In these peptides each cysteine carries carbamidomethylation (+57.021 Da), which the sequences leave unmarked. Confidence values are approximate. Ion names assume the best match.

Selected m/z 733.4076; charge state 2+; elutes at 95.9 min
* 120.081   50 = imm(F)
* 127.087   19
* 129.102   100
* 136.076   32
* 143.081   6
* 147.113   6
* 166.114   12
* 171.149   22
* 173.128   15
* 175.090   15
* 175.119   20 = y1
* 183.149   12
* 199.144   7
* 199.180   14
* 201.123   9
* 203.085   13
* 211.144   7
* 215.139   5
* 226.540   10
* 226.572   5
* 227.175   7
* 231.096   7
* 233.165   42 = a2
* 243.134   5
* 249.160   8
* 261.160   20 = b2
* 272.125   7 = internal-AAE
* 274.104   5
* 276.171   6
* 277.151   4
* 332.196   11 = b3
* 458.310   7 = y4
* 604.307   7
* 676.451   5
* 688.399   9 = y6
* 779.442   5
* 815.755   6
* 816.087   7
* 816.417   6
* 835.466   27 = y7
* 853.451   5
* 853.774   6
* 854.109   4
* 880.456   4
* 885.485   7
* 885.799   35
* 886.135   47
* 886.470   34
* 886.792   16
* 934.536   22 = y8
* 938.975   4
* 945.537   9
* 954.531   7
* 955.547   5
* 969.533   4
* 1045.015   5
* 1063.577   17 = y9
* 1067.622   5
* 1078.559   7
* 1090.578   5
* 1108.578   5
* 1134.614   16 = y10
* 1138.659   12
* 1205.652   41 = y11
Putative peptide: FIAAEVFTEGLIR - 99%
PTMs: none
Calculated monoisotopic mass: 1464.7977 Da
Error: +2.0 ppm
Backbone bonds with an ion: 8 of 12
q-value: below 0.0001
Precursor neutral mass: 1464.801 Da
Peptide ends: one end was not made by the enzyme
Residues whose order the peaks leave open: F1-I2, T8-E9, G10-I12

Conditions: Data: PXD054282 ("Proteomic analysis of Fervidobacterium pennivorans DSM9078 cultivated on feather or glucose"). The sample derives from Fervidobacterium pennivorans DSM 9078. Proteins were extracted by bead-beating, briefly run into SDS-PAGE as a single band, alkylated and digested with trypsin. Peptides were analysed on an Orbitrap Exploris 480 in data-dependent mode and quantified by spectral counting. Recorded for this sample: strain: DSM 9078; genome: CP003260. The peptides result from digestion with trypsin. The mass spectrometer was Orbitrap Exploris 480.